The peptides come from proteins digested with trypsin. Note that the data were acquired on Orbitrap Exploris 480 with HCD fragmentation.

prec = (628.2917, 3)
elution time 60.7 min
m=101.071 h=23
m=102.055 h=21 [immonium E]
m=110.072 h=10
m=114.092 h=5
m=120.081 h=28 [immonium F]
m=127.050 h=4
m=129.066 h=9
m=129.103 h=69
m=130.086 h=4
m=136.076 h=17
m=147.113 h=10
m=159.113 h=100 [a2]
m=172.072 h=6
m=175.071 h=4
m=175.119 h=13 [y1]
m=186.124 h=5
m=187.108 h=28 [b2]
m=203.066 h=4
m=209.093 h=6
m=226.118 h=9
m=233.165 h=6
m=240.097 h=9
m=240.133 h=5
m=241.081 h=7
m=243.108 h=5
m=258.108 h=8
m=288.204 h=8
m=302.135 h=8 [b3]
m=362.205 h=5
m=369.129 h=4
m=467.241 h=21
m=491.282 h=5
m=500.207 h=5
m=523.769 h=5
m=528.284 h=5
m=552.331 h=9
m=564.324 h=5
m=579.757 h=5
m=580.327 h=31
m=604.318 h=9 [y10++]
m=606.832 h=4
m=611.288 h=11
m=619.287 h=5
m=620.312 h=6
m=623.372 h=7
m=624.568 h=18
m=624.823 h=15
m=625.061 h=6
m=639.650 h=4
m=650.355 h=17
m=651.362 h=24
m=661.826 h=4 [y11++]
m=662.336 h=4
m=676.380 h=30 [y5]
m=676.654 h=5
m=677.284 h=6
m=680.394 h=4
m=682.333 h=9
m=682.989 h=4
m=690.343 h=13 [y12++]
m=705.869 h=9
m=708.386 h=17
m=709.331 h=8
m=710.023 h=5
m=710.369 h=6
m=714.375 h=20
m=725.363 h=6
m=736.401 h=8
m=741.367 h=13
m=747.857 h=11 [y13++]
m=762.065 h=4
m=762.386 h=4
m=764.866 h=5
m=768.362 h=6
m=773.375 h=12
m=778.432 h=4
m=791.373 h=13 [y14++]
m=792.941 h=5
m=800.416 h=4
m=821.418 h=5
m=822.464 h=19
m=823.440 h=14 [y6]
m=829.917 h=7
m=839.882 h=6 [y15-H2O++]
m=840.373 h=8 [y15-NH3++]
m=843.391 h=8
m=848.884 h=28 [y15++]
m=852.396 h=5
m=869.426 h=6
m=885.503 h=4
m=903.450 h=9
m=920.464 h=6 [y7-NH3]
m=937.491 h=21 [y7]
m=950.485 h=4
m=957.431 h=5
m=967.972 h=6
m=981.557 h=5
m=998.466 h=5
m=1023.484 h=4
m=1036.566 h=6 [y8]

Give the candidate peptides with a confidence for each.
SVDSDGDGNVNFPEFKR
Conf.: 0.99
Probably mixed in: RFYLAGNQEQEFLKYQQEQGGHQSQK/5 at m/z 629.11, with 147.113 y1, 362.205 y3, 467.241 b3, 580.327 b4, 651.362 b5, 708.386 b6, 741.367 y7, 869.426 y8, 950.485 b8, 998.466 y9